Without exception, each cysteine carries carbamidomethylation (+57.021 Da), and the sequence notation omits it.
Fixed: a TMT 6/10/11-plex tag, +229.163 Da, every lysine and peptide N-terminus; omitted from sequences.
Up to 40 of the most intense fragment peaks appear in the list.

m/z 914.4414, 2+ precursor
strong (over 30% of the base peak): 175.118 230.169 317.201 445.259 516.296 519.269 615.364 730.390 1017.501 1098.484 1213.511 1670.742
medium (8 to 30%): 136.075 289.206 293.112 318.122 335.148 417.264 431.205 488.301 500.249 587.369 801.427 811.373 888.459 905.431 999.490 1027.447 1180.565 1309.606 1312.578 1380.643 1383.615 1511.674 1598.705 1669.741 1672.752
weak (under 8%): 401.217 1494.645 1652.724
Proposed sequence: SQAVDASEYEALCR (confident)
Modifications: only the fixed ones; Elemental formula: C73[13C]4H123N20[15N]O28S; Calculated monoisotopic mass: 1826.8672 Da; Precursor mass error: +0.6 ppm; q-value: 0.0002; Neutral mass: 1826.868 Da; Order not fixed by the main ion series: none
Fragment assignments:
* 175.12 = y1
* 335.15 = y2
* 519.27 = y4
* 811.37 = y6
* 1027.45 = y8
* 1098.48 = y9
* 1213.51 = y10
* 1312.58 = y11
* 1383.62 = y12
* 1511.67 = y13
* 317.20 = b1
* 445.26 = b2
* 516.30 = b3
* 615.36 = b4
* 730.39 = b5
* 801.43 = b6
* 888.46 = b7
* 1017.50 = b8
* 1180.57 = b9
* 1309.61 = b10
* 1380.64 = b11
* 318.12 = y2-NH3
* 431.21 = y3-NH3
* 1494.65 = y13-NH3
* 999.49 = b8-H2O
* 289.21 = a1
* 417.26 = a2
* 488.30 = a3
* 587.37 = a4
* 905.43 = precursor-H2O++
* 293.11 = internal-EY
* 136.08 = Y immonium
* 230.17 = whole tag

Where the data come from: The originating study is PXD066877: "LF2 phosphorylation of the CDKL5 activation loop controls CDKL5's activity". Species sampled: Chlamydomonas reinhardtii. Recorded for this sample: method: TMT 6-plex, Q Exactive Plus. Enzyme used for proteolysis: trypsin. Precursor fragmentation: HCD.